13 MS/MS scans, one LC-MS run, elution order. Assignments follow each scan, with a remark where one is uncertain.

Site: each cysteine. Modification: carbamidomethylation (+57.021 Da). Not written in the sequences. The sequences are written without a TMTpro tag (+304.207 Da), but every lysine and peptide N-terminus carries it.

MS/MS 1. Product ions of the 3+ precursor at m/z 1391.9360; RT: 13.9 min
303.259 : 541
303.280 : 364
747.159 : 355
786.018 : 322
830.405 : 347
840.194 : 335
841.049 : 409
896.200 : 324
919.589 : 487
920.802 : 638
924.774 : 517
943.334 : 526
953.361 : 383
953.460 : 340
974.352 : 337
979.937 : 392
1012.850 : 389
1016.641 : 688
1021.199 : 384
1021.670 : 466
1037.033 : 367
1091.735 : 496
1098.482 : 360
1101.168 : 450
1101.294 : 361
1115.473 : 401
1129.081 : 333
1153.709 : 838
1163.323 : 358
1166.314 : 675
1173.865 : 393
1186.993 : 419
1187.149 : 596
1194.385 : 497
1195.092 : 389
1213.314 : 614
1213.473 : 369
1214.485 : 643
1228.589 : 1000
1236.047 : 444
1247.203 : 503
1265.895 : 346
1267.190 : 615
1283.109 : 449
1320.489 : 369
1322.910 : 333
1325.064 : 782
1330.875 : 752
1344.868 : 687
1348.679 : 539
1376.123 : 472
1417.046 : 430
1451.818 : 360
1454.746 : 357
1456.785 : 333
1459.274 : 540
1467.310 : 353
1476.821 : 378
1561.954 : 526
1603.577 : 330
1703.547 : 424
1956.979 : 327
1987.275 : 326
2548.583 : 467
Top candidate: unassigned

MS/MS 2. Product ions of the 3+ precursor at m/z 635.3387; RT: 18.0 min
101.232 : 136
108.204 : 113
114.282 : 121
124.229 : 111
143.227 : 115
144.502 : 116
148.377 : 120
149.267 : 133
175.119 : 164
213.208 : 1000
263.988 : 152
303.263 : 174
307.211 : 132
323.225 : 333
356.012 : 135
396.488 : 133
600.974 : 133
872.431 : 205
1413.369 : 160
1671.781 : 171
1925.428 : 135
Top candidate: no confident match

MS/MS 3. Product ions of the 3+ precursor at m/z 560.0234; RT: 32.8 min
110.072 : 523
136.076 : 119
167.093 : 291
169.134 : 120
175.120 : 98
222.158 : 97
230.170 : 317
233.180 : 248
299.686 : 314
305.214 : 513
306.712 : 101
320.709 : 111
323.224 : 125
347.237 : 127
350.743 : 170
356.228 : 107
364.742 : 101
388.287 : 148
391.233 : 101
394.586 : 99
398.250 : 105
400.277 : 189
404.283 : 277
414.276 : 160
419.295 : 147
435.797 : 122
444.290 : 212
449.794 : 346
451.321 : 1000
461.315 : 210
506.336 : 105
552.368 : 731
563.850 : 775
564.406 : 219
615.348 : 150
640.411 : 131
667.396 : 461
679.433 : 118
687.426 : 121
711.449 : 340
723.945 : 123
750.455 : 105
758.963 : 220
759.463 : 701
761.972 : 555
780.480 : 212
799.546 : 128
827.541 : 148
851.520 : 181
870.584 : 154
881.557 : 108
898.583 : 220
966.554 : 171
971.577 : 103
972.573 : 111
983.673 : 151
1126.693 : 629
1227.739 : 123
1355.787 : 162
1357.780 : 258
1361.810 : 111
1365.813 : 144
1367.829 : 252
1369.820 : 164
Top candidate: not identified

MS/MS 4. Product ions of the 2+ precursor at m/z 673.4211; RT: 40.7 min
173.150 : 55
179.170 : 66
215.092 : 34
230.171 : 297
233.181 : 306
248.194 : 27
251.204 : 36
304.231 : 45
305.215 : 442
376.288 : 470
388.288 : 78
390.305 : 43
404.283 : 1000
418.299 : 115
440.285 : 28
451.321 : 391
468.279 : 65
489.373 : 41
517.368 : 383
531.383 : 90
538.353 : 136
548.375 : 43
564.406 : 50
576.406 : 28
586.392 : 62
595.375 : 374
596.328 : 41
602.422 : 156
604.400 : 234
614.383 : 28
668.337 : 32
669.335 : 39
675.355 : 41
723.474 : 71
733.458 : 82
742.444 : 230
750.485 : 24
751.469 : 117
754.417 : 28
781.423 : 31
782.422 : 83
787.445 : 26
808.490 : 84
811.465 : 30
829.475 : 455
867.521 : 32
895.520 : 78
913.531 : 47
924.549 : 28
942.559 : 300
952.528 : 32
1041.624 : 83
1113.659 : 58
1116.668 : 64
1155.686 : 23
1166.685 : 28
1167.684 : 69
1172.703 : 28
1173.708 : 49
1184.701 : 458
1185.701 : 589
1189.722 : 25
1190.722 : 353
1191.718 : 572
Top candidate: LVSFGSK [uncertain, 60%] or anything else [uncertain, 40%]
Peak labels:
- y5, 829.48
- cleaved tag, 305.22
- y1, 451.32
- b2, 517.37
- y3, 595.38
- b3, 604.40
- y4, 742.44
- y2, 538.35
- b4, 751.47
- b1, 418.30
- b5, 808.49
- b4-H2O, 733.46
- b6, 895.52
- a4, 723.47
- b3-H2O, 586.39
- a1, 390.31
- a2, 489.37
- y5-H2O, 811.47
- a3, 576.41

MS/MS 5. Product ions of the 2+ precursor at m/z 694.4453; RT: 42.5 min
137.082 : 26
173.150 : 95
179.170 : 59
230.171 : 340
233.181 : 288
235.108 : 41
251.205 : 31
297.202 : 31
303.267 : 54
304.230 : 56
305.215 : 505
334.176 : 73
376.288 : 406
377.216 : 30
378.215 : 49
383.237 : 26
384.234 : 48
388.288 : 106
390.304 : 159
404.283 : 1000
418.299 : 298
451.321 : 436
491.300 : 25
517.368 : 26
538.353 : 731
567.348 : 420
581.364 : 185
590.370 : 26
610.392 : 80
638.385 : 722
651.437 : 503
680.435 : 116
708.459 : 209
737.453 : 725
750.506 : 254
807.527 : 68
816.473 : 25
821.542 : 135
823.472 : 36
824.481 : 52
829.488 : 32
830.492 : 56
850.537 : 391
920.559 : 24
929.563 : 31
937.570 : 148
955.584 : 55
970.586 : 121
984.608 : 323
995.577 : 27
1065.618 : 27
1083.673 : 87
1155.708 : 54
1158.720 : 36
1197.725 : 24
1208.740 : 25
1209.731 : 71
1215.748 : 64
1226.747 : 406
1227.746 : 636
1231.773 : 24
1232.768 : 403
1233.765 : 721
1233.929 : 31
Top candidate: VYAVLSK [probable, 85%] or anything else [outside chance, 15%]
Peak labels:
- b1, 404.28
- y2, 538.35
- b4, 737.45
- b3, 638.39
- cleaved tag, 305.22
- y3, 651.44
- y1, 451.32
- b2, 567.35
- a1, 376.29
- b5, 850.54
- y6, 984.61
- y4, 750.51
- b6, 937.57
- y5, 821.54
- a3, 610.39
- internal YAV, 334.18
- internal YA, 235.11

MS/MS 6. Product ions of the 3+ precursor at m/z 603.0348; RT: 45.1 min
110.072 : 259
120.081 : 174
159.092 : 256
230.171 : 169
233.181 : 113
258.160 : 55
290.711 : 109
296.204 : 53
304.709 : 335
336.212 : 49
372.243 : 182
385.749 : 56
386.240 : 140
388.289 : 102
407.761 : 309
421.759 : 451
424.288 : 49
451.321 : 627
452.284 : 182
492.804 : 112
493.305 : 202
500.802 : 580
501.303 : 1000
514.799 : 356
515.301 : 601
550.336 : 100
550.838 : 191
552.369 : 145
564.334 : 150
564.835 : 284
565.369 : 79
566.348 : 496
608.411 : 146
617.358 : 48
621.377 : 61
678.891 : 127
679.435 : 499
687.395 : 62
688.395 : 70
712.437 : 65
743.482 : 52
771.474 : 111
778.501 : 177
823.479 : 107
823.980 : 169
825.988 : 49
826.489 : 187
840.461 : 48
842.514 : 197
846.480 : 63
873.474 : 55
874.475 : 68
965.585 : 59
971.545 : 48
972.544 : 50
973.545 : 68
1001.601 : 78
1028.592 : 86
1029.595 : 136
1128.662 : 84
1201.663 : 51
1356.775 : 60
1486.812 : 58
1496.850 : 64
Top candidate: unidentified

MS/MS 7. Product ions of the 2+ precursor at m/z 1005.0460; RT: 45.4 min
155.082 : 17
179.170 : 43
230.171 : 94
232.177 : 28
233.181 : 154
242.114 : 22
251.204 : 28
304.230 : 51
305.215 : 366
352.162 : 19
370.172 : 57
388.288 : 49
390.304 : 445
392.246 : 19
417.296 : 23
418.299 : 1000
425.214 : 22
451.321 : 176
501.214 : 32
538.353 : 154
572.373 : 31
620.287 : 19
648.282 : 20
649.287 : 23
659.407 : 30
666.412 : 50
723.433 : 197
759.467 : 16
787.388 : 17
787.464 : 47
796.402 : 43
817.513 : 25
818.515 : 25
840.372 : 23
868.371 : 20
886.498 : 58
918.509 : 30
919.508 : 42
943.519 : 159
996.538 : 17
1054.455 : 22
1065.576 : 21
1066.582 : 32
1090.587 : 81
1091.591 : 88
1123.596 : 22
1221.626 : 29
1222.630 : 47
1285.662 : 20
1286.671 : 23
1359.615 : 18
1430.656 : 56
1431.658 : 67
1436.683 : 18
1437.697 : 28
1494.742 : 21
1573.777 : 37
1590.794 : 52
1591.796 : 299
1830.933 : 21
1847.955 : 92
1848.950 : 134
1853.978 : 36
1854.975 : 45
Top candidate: not identified

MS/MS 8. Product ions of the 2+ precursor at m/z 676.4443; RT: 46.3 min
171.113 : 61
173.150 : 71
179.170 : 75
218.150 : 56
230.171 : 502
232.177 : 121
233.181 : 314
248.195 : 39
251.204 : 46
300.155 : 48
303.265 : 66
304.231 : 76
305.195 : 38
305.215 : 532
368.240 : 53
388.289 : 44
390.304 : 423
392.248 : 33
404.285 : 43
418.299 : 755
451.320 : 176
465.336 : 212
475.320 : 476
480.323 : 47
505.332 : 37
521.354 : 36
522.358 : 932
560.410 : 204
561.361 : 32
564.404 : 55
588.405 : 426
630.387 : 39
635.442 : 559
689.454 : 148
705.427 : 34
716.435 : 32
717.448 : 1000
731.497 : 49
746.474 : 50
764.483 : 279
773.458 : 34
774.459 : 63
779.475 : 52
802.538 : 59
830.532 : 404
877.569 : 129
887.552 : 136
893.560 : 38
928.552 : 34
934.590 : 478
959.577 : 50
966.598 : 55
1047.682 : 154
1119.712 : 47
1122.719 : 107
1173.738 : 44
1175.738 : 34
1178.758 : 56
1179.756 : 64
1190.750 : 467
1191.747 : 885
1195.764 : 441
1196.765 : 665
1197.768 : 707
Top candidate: IGIEALK [favoured, 75%] or LIGELAK [outside chance, 15%]
Peak labels for the first candidate:
- b4, 717.45
- b1, 418.30
- y3, 635.44
- cleaved tag, 305.22
- y6, 934.59
- b2, 475.32
- b3, 588.41
- a1, 390.30
- y4, 764.48
- a3, 560.41
- y1, 451.32
- a4, 689.45
- y5, 877.57
- y2, 564.40
- y4-H2O, 746.47
- internal GIE, 300.16

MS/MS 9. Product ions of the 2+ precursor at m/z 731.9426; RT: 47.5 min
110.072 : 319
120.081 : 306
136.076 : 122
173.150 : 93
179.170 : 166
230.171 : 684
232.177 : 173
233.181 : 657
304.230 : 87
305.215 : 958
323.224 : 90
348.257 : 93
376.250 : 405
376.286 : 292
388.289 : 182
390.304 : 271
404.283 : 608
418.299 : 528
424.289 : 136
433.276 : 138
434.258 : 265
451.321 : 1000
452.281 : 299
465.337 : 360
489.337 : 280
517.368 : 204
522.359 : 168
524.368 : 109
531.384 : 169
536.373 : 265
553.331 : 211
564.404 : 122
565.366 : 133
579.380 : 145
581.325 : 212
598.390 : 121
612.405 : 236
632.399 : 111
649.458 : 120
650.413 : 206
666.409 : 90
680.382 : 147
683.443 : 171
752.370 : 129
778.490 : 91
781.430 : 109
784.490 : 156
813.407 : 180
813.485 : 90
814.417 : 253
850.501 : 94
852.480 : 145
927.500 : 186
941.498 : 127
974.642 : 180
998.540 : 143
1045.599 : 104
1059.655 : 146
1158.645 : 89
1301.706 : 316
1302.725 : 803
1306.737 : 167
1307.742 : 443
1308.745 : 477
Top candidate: unassigned

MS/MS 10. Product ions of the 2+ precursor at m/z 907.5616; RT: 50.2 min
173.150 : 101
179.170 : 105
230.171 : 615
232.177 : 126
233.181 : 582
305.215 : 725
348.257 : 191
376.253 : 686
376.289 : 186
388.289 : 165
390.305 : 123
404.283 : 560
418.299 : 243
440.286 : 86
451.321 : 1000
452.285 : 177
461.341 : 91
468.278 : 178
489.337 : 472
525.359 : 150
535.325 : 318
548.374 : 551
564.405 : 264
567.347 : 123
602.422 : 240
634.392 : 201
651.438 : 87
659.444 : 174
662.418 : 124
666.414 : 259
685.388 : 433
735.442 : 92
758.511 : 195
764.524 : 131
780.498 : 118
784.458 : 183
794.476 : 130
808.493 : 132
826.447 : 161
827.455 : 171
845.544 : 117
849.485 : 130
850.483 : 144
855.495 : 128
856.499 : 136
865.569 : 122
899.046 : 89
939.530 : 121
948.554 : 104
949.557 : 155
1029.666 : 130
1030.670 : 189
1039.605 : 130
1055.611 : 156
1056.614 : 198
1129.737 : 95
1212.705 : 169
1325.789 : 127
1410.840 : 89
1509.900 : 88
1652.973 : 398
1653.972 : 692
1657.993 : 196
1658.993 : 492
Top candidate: none found

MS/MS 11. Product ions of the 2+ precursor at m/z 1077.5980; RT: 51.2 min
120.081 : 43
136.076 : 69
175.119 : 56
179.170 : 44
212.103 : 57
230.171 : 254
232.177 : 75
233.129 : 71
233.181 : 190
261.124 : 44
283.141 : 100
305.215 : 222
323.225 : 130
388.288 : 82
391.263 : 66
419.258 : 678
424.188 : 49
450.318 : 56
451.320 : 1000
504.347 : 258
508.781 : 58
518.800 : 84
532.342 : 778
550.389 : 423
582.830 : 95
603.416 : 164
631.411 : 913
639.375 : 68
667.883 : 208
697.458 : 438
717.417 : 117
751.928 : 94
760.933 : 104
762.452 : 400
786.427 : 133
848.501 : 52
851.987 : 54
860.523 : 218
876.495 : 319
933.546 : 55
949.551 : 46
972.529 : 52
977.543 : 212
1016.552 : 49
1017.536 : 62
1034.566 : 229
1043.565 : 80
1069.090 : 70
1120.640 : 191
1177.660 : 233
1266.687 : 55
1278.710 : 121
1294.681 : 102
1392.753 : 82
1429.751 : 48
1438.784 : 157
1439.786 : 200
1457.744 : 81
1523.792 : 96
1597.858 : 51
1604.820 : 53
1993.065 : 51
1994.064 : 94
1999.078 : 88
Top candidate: NLVMNTGPYYFVK [secure, 99%]
Peak labels:
- y1, 451.32
- b3, 631.41
- b2, 532.34
- b1, 419.26
- y3, 697.46
- y2, 550.39
- b4, 762.45
- b5, 876.50
- a2, 504.35
- y7, 1177.66
- b7, 1034.57
- cleaved tag, 305.22
- y4, 860.52
- b6, 977.54
- y6, 1120.64
- a3, 603.42
- y8, 1278.71
- b9, 1294.68
- y10, 1523.79
- y9, 1392.75
- b10, 1457.74
- internal PY-CO, 233.13
- prec-NH3++, 1069.09
- imm(Y), 136.08
- a1, 391.26
- b7-NH3, 1017.54
- a9, 1266.69
- b11, 1604.82
- a5, 848.50
- b7-H2O, 1016.55
- internal PYY, 424.19
- a10, 1429.75
- a6, 949.55
- internal PY, 261.12
- imm(F), 120.08

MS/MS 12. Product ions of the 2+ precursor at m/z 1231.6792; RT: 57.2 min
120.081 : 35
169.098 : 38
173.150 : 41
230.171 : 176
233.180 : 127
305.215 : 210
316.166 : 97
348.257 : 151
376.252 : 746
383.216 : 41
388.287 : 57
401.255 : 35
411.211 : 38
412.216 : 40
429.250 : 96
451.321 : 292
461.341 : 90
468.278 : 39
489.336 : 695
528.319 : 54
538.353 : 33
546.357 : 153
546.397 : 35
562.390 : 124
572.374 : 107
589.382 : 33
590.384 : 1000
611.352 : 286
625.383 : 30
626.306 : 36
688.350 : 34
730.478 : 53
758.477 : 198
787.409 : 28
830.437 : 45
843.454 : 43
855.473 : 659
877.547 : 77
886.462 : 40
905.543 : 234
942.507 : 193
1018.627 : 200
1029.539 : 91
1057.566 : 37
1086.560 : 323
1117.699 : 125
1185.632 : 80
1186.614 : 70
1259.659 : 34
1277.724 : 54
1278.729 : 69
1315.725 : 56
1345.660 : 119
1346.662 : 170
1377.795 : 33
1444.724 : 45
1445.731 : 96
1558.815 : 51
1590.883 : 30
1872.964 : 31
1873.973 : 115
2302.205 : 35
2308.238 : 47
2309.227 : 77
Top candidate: ALTPAFLVCVGSSPFCK [secure, 99%]
Peak labels:
- b3, 590.38
- b1, 376.25
- b2, 489.34
- y4, 855.47
- y7, 1086.56
- y1, 451.32
- y2, 611.35
- b6, 905.54
- cleaved tag, 305.22
- b7, 1018.63
- b5, 758.48
- y5, 942.51
- y9 isotope, 1346.66
- a1, 348.26
- b8, 1117.70
- a3, 562.39
- y9, 1345.66
- b3-H2O, 572.37
- internal PAF, 316.17
- internal PAFL, 429.25
- y6, 1029.54
- a2, 461.34
- y8, 1185.63
- a6, 877.55
- b9 isotope, 1278.73
- internal PAFLV, 528.32
- b9, 1277.72
- a5, 730.48
- y10, 1444.72
- internal PA, 169.10
- imm(F), 120.08
- internal PAFLVC, 688.35
- y14, 1872.96

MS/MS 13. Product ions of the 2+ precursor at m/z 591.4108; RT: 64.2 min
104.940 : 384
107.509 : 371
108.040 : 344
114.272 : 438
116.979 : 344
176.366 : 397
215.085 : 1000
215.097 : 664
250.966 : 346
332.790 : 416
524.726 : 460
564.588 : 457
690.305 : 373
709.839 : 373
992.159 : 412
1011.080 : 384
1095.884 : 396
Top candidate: no peptide assigned

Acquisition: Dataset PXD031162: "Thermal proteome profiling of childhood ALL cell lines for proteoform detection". The sample material stems from Homo sapiens. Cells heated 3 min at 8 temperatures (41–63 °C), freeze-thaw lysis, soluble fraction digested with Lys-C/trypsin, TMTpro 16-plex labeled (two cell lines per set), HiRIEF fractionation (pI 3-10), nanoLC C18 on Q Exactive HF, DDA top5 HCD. Sample details: material: cells; health: childhood B cell precursor acute lymphoblastic leukemia; extract: soluble protein after heat treatment; fraction: 56. Protease for the digest: trypsin. Tandem mass spectra were obtained on Q Exactive HF by means of HCD fragmentation.